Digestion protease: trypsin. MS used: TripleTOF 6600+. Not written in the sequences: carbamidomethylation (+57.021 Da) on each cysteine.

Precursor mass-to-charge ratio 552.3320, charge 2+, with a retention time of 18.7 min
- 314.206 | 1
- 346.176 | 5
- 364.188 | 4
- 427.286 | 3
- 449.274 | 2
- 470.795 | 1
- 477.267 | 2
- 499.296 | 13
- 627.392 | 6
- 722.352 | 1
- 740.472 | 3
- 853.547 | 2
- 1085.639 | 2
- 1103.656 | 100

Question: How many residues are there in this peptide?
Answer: It has 10 residues.

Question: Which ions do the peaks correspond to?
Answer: precursor (1103.656), y5 (499.296), y6 (627.392), b3-H2O (346.176), b3 (364.188), y7 (740.472), y8++ (427.286), a4 (449.274), b4 (477.267), y8 (853.547), y9++ (470.795), y6++ (314.206)

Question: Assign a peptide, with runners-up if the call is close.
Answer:
* YSLLKPLGGR (confident, 99%)

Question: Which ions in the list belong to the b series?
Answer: b3 and b4.

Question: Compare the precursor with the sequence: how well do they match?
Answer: m/z (calc) = 552.3322; error = -0.4 ppm.

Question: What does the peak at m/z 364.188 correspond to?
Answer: The signal at m/z 364.188 is annotated b3: the first 3 residues (YSL), charge 1+.